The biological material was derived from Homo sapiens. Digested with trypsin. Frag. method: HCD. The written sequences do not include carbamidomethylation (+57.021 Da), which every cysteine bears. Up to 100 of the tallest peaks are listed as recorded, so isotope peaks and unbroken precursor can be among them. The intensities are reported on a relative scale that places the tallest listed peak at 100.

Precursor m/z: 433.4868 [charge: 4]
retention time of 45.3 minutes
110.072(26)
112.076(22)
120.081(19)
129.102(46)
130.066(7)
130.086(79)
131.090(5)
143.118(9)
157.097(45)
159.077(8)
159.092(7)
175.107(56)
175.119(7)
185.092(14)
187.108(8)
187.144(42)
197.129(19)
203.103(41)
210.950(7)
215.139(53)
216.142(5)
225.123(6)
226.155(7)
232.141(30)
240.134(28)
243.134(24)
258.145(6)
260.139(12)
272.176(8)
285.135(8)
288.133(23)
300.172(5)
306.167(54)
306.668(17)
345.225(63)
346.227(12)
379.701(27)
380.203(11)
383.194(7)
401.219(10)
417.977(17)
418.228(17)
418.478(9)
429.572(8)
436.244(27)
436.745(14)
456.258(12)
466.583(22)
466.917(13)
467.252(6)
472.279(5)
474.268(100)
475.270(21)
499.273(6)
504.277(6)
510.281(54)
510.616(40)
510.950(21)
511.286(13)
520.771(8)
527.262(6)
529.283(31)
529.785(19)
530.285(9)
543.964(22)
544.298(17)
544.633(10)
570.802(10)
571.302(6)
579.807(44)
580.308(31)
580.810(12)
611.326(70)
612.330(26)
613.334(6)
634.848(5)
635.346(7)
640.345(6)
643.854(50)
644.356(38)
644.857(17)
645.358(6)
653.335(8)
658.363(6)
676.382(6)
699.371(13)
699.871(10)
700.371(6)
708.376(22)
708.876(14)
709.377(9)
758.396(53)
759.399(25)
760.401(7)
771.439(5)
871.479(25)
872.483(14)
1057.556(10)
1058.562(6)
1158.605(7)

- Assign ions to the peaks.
  175.119 y1, 232.141 y2, 345.225 y3, 474.268 y4, 611.326 y5, 306.167 y5(2+), 758.396 y6, 379.701 y6(2+), 871.479 y7, 436.244 y7(2+), 1057.556 y8, 529.283 y8(2+), 1158.605 y9, 579.807 y9(2+), 643.854 y10(2+), 429.572 y10(3+), 708.376 y11(2+), 510.281 y12(3+), 543.964 y13(3+), 203.103 b2, 456.258 y4-H2O, 520.771 y8-NH3(2+), 570.802 y9-H2O(2+), 634.848 y10-H2O(2+), 635.346 y10-NH3(2+), 699.371 y11-H2O(2+), 185.092 b2-H2O, 175.107 a2, 187.144 internal TL-CO, 197.129 internal TL-H2O, 215.139 internal TL, 225.123 internal LE-H2O, 240.134 internal EK-H2O, 243.134 internal LE, 258.145 internal EK, 260.139 internal TW-CO, 272.176 internal WL-CO, 285.135 internal FH, 288.133 internal TW, 300.172 internal WL, 401.219 internal TWL, 472.279 internal TLEK, 527.262 internal LFHE, 110.072 imm. H, 120.081 imm. F, 159.092 imm. W, 216.142 internal TL 13C, 306.668 y5(2+) 13C, 346.227 y3 13C, 380.203 y6(2+) 13C, 436.745 y7(2+) 13C, 475.270 y4 13C, 510.616 y12(3+) 13C, 510.950 y12(3+) 13C2, 511.286 y12(3+) 13C3, 529.785 y8(2+) 13C, 530.285 y8(2+) 13C2, 544.298 y13(3+) 13C, 544.633 y13(3+) 13C2, 571.302 y9-H2O(2+) 13C, 580.308 y9(2+) 13C, 580.810 y9(2+) 13C2, 612.330 y5 13C, 613.334 y5 13C2, 644.356 y10(2+) 13C, 644.857 y10(2+) 13C2, 645.358 y10(2+) 13C3, 699.871 y11-H2O(2+) 13C, 700.371 y11-H2O(2+) 13C2, 708.876 y11(2+) 13C, 709.377 y11(2+) 13C2, 759.399 y6 13C, 760.401 y6 13C2, 872.483 y7 13C, 1058.562 y8 13C

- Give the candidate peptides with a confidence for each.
  TTLEKTWLFHEIGR (very strong, 99%)